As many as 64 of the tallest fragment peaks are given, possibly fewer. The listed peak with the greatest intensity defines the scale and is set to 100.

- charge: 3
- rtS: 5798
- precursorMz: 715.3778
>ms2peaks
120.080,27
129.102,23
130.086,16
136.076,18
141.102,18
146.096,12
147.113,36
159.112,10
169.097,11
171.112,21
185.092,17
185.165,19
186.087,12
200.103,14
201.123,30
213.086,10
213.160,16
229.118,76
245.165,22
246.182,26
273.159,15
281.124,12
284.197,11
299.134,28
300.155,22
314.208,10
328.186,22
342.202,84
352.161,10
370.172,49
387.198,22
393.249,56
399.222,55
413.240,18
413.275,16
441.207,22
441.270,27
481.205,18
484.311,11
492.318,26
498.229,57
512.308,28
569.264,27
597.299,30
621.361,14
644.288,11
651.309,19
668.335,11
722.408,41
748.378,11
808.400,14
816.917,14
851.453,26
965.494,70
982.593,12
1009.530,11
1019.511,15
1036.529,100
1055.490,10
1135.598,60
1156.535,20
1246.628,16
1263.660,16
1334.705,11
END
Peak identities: imm(F) at 120.08, y1-H2O at 129.10, y1-NH3 at 130.09, internal AP-CO at 141.10, y1 at 147.11, internal AP at 169.10, internal VA at 171.11, internal PS at 185.09, internal IV-CO at 185.17, internal NA at 186.09, internal AQ at 200.10, a2 at 201.12, internal IV at 213.16, b2 at 229.12, y2 at 246.18, internal PSN-H2O at 281.12, internal IVA at 284.20, internal PSN at 299.13, a3 at 314.21, internal DIV at 328.19, b3 at 342.20, internal APSN at 370.17, y3 at 393.25, internal DIVA at 399.22, a4 at 413.28, b4 at 441.27, a5 at 484.31, y4 at 492.32, internal PSNAQ at 498.23, b5 at 512.31, internal PSNAQV at 597.30, y5 at 621.36, y6 at 722.41, y15-NH3++ at 808.40, y15++ at 816.92, y7 at 851.45, y8 at 965.49, b10 at 1009.53, y9-NH3 at 1019.51, y9 at 1036.53, y10 at 1135.60, y11-NH3 at 1246.63, y11 at 1263.66, y12 at 1334.71
Leading candidate: LDIVAPSNAQVANETEVFVK
Estimated confidence: 0.99
Close rivals: -
Mods: none
Calculated monoisotopic mass: 2143.1161 Da
Precursor mass error: -2.1 ppm
Observed mass: 2143.112 Da

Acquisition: The biological material was derived from Marchantia polymorpha. Digestion protease: trypsin. Acquisition: HCD on Orbitrap Exploris 480.